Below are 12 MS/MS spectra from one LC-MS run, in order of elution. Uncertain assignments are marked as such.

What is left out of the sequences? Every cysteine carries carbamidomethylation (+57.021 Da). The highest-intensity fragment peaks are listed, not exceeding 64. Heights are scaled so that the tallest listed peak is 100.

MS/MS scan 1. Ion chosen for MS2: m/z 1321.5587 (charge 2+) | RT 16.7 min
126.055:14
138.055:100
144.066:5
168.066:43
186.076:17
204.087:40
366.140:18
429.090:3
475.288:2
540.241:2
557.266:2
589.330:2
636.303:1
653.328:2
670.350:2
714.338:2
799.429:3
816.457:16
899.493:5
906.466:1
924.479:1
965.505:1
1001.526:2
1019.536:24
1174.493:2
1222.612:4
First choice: LN(HexNAc5Hex5)NSQIK
Assignment confidence: probable, 90%
Alternatives: none
Modified residues: an N-glycan of composition HexNAc5Hex5 on N2; Elemental formula: C104H176N16O62; Share of listed intensity explained: 89%; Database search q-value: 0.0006
Fragment assignments: y4 475.288, y5 +N 589.330, b5 557.266, b6 +I 670.350, b5-NH3 540.241, b6-NH3 653.328, ox HexNAc fragment 138.055, ox HexNAc fragment 144.066, ox HexNAc-2H2O 168.066, ox HexNAc-H2O 186.076, ox HexNAc 204.087, ox HexHexNAc 366.140, Y0 816.457, Y1 1019.536, Y2 1222.612

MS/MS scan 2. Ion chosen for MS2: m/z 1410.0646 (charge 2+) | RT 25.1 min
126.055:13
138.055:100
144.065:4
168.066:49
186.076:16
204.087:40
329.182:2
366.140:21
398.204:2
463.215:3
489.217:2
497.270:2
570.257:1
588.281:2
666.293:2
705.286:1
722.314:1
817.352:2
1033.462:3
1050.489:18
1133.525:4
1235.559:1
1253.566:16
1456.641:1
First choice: SLQCVNDSK, glycosylated (about 1769 Da of glycan, composition uncertain)
Assignment confidence: probable, 90%
Alternatives: none
Fragment assignments: y4 463.215, y6 +CV 722.314, b3 +SLQ 329.182, b4 +C 489.217, b5 +V 588.281, b7 +ND 817.352, y6-NH3 705.286, ox HexNAc fragment 138.055, ox HexNAc fragment 144.065, ox HexNAc-2H2O 168.066, ox HexNAc-H2O 186.076, ox HexNAc 204.087, ox HexHexNAc 366.140, Y0 1050.489, Y1 1253.566, Y2 1456.641

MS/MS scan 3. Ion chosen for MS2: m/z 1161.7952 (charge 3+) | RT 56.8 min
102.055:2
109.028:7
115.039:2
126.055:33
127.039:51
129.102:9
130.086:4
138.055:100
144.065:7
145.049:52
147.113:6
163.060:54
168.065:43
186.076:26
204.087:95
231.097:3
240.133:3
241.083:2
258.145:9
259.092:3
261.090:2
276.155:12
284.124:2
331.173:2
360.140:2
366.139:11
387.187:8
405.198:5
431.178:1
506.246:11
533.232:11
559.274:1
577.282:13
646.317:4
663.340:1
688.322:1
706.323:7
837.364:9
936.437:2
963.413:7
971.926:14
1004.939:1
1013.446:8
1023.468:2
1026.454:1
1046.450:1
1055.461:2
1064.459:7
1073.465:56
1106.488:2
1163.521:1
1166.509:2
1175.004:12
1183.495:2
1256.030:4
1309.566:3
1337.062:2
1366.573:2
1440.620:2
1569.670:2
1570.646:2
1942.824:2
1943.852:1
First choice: SSRSDIN(HexNAc2Hex7)CSVMEATEEK
Assignment confidence: probable, 90%
Alternatives: none
Modified residues: an N-glycan of composition HexNAc2Hex7 on N7; Elemental formula: C133H223N25O78S2; Share of listed intensity explained: 67%; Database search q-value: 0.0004
Fragment assignments: y1 +K 147.113, y2 +E 276.155, y3 +E 405.198, y4 +T 506.246, y5 +A 577.282, y6 +E 706.323, y7 +M 837.364, y8 +V 936.437, y9 +S 1023.468, y10 +C 1183.495, b3 +SSR 331.173, b5 +SD 533.232, b6 +I 646.317, b10 1106.488, b12 +ME 1366.573, y1-H2O 129.102, y1-NH3 130.086, y2-H2O 258.145, y3-H2O 387.187, y5-H2O 559.274, y6-H2O 688.322, ox HexNAc fragment 138.055, ox HexNAc fragment 144.065, ox HexNAc-2H2O 168.065, ox HexNAc-H2O 186.076, ox HexNAc 204.087, ox HexHexNAc 366.139, Y0++ 971.926, Y1++ 1073.465, Y2++ 1175.004, Y3++ 1256.030, Y4++ 1337.062, TE internal 231.097, EE-H2O internal 241.083, EE internal 259.092, ME internal 261.090, TEE internal 360.140, EATE internal 431.178, imm E 102.055

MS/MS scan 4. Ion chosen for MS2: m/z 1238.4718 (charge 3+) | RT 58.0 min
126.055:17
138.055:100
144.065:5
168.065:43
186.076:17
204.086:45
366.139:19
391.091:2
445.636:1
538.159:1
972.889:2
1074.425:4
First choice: none found

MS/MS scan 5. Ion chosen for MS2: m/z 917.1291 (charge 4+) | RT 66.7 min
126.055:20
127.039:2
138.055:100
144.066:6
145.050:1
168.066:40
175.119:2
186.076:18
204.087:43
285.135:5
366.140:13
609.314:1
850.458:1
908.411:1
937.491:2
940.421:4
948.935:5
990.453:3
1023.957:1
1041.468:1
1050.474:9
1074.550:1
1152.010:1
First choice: FHCYTNHSGALTWFR carrying about 1769 Da of N-glycan of unsettled composition
Assignment confidence: probable, 90%
Alternatives: none
Fragment assignments: y1 +R 175.119, y4 +TWF 609.314, y7 +GAL 850.458, y8 +S 937.491, y9 +H 1074.550, b2 +FH 285.135, ox HexNAc fragment 138.055, ox HexNAc fragment 144.066, ox HexNAc-2H2O 168.066, ox HexNAc-H2O 186.076, ox HexNAc 204.087, ox HexHexNAc 366.140, Y0++ 948.935, Y1++ 1050.474, Y2++ 1152.010

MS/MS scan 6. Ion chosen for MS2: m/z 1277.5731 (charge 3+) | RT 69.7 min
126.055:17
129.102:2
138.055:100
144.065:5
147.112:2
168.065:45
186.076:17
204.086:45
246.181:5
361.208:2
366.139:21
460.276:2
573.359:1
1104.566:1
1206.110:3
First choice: IN(HexNAc4Hex5)VSYTGERPSSNMVIVDVK
Assignment confidence: probable, 90%
Alternatives: none
Modified residues: an N-glycan of composition HexNAc4Hex5 on N2; Elemental formula: C157H260N30O77S; Share of listed intensity explained: 94%; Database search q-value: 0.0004
Fragment assignments: y1 +K 147.112, y2 +V 246.181, y3 +D 361.208, y4 +V 460.276, y5 +I 573.359, y1-H2O 129.102, ox HexNAc fragment 138.055, ox HexNAc fragment 144.065, ox HexNAc-2H2O 168.065, ox HexNAc-H2O 186.076, ox HexNAc 204.086, ox HexHexNAc 366.139, Y0++ 1104.566, Y1++ 1206.110

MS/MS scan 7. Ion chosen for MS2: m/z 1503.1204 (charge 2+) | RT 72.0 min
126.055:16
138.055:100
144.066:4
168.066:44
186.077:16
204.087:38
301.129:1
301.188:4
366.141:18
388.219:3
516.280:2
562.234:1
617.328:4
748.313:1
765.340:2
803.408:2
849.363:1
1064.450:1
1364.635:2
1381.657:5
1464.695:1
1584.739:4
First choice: SFMVN(HexNAc4Hex5)WTQSPGK with an M+1 precursor
Assignment confidence: probable, 90%
Alternatives: none
Modified residues: an N-glycan of composition HexNAc4Hex5 on N5; Elemental formula: C124H194N20O63S; Share of listed intensity explained: 93%; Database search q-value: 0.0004
Fragment assignments: y3 +PGK 301.188, y4 +S 388.219, y5 +Q 516.280, y6 +T 617.328, y7 +W 803.408, b6 765.340, b5-NH3 562.234, b6-NH3 748.313, b7-NH3 849.363, b9-NH3 1064.450, ox HexNAc fragment 138.055, ox HexNAc fragment 144.066, ox HexNAc-2H2O 168.066, ox HexNAc-H2O 186.077, ox HexNAc 204.087, ox HexHexNAc 366.141, Y0 1381.657, Y1 1584.739, NW internal 301.129

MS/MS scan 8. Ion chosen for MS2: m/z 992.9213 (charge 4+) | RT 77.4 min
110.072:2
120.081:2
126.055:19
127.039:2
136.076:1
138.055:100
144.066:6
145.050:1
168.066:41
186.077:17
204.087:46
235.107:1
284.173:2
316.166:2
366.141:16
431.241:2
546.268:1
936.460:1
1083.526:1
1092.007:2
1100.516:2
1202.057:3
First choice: FSVYAGPNGSHFGFSVDFHK, glycosylated (about 1769 Da of glycan, composition uncertain)
Assignment confidence: probable, 90%
Alternatives: none
Fragment assignments: y2 +HK 284.173, y3 +F 431.241, y4 +D 546.268, y8 936.460, y9 +F 1083.526, b2 +FS 235.107, b3-H2O 316.166, ox HexNAc fragment 138.055, ox HexNAc fragment 144.066, ox HexNAc-2H2O 168.066, ox HexNAc-H2O 186.077, ox HexNAc 204.087, ox HexHexNAc 366.141, Y0++ 1100.516, Y1++ 1202.057, imm H 110.072, imm F 120.081, imm Y 136.076

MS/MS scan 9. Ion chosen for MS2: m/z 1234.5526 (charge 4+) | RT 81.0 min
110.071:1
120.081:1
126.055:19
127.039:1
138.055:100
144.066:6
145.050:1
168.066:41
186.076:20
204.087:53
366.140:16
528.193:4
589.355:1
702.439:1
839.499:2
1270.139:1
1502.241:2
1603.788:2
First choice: no peptide assigned

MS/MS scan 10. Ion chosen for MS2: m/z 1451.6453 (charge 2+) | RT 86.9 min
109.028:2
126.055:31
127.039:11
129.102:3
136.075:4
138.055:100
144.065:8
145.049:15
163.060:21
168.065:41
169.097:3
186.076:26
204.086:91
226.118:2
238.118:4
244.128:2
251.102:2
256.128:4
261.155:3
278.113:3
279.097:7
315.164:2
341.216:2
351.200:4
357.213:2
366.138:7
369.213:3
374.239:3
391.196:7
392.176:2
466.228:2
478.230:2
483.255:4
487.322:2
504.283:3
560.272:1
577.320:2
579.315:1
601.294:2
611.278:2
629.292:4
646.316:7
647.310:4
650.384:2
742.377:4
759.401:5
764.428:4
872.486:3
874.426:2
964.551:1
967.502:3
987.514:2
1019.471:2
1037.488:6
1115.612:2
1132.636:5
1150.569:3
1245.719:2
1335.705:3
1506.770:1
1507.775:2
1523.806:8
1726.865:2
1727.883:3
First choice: YDLPASINYILN(HexNAc2Hex6)K
Assignment confidence: probable, 90%
Alternatives: none
Modified residues: an N-glycan of composition HexNAc2Hex6 on N12; Elemental formula: C123H196N18O61; Share of listed intensity explained: 78%; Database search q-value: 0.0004
Fragment assignments: y2 +NK 261.155, y3 +L 374.239, y4 +I 487.322, y5 +Y 650.384, y6 +N 764.428, y8 +SI 964.551, y10 +PA 1132.636, y11 +L 1245.719, b2 +YD 279.097, b3 +L 392.176, b5 +PA 560.272, b6 +S 647.310, b8 +IN 874.426, b9 +Y 1037.488, b10 +I 1150.569, y1-H2O 129.102, y2-NH3 244.128, y3-NH3 357.213, y10-NH3 1115.612, b6-H2O 629.292, b7-H2O 742.377, b9-H2O 1019.471, a2 251.102, ox HexNAc fragment 138.055, ox HexNAc fragment 144.065, ox HexNAc-2H2O 168.065, ox HexNAc-H2O 186.076, ox HexNAc 204.086, ox HexHexNAc 366.138, Y0 1523.806, Y1 1726.865, PA internal 169.097, PAS-H2O internal 238.118, PAS internal 256.128, NY internal 278.113, SIN internal 315.164, ILN internal 341.216, LPAS internal 369.213, INY internal 391.196, SINY internal 478.230, PASIN internal 483.255, INYI internal 504.283, PASINY internal 646.316, imm Y 136.075, Y1 iso1 1727.883

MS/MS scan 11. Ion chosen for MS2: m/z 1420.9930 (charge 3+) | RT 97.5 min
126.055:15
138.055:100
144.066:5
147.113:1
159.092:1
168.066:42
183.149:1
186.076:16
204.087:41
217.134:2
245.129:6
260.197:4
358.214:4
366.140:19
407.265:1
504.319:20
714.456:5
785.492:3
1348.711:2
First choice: unassigned

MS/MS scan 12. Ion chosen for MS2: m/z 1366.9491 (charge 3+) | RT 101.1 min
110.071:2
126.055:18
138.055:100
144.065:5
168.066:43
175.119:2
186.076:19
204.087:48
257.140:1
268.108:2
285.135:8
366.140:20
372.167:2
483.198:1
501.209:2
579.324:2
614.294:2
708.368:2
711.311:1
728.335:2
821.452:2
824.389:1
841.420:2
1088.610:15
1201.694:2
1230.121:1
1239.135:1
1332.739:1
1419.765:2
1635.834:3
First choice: no reliable match

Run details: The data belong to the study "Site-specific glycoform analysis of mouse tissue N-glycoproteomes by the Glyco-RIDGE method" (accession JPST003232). The sample material stems from Mus musculus. Experimental condition: material: spleen. Proteolytic enzyme: trypsin. Tandem mass spectra were obtained on LTQ Orbitrap Velos.